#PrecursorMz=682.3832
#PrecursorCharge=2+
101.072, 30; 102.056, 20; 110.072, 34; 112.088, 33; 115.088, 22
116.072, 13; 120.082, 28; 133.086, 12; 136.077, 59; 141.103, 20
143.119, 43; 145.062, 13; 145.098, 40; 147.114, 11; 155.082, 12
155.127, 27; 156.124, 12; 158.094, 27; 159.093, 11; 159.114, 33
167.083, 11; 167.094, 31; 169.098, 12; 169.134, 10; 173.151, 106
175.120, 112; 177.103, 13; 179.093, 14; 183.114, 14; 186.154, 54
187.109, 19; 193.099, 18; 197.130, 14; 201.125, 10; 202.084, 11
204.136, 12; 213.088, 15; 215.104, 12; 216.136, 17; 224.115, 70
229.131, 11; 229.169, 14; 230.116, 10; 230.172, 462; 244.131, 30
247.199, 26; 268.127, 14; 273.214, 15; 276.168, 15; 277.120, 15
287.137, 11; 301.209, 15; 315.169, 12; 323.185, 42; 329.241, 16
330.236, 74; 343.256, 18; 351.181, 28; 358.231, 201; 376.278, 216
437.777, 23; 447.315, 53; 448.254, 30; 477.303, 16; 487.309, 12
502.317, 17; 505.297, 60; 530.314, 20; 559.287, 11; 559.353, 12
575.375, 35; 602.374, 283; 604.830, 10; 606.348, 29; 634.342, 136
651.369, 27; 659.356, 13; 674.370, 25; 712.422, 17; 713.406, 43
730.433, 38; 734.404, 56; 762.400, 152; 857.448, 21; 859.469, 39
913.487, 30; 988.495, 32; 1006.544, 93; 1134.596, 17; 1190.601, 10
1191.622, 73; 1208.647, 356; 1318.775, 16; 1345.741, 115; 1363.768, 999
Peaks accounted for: 376.278 = y1 +K[+229.1629]; 602.374 = y3 +PE; 730.433 = y4 +Q; 859.469 = y5 +E; 1006.544 = y6 +F; 358.231 = b1 +[+229.1629]-Q; 505.297 = b2 +F; 634.342 = b3 +E; 762.400 = b4 +Q; 988.495 = b6 +PE; 487.309 = y2-H2O; 712.422 = y4-H2O; 713.406 = y4-NH3; 330.236 = a1; 477.303 = a2; 606.348 = a3; 734.404 = a4; 1363.768 = p; 101.072 = imm Q; 102.056 = imm E; 120.082 = imm F; 230.172 = whole tag
Proposed peptide: [+229.1629]-QFEQPEK[+229.1629] (confidence 98%)
Modified residues: a TMT 6/10/11-plex tag on the N-terminus and a TMT 6/10/11-plex tag on K7
Precursor error: -2.2 ppm
Cleavages seen: 5 of 6
From protein: Exodeoxyribonuclease III (xth, Q0KBW7)
Species: Cupriavidus necator
Order not fixed by the main ion series: P5-E6

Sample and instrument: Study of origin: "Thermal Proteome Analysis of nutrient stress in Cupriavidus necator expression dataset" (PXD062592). The biological material was derived from Cupriavidus necator H16. Proteolysis was carried out with trypsin. Mass spectrometer used: Q Exactive. The software merged each recognised isotope cluster into one peak at charge 1.